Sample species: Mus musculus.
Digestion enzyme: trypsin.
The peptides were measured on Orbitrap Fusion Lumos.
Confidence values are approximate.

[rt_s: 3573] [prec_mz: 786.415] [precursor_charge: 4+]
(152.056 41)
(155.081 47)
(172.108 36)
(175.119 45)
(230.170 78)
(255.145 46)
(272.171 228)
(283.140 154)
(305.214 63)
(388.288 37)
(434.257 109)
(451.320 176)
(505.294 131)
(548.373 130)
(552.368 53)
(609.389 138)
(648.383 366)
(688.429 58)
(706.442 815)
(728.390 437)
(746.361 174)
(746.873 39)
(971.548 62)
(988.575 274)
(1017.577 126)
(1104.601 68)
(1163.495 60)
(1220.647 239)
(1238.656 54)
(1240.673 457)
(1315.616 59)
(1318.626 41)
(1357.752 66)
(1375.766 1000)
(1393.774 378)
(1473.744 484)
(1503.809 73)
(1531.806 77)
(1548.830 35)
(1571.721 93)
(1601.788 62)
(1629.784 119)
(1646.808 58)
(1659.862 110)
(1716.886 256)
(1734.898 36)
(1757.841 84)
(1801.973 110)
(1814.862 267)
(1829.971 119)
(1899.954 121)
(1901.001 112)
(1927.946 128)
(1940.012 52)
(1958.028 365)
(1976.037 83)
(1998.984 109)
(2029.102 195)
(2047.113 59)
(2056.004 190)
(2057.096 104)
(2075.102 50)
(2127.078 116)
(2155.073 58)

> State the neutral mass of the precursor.
M = (m/z − 1.00728) × 4 = 3141.631 Da.

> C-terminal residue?
Lysine, i.e. K.

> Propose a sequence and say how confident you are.
[TMTpro]-GSAGQVGRPGS[Phospho]PGHQGLAGVPGQPGTK[TMTpro] (near certain)

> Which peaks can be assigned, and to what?
451.320 y(1) +K[TMTpro] | 552.368 y(2) +T | 609.389 y(3) +G | 706.442 y(4) +P | 988.575 y(7) +PGQ | 1017.577 b(8) | 1629.784 b(14) | 1757.841 b(15) +Q | 1814.862 b(16) +G | 1927.946 b(17) +L | 1998.984 b(18) +A | 2056.004 b(19) +G | 2155.073 b(20) +V | 688.429 y(4)-18 | 971.548 y(7)-17 | 1240.673 b(11)-98 | 1531.806 b(14)-98 | 1659.862 b(15)-98 | 1716.886 b(16)-98 | 1829.971 b(17)-98 | 1901.001 b(18)-98 | 1958.028 b(19)-98 | 2057.096 b(20)-98 | 1601.788 a(14) | 1899.954 a(17) | 2127.078 a(20) | 155.081 internal-PG | 283.140 internal-PGQ | 305.214 tag ion

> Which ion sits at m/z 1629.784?
Identity of m/z 1629.784: b(14) - the first 14 residues (GSAGQVGRPGSPGH), charge 1+.

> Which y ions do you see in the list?
y1, y2, y3, y4 and y7.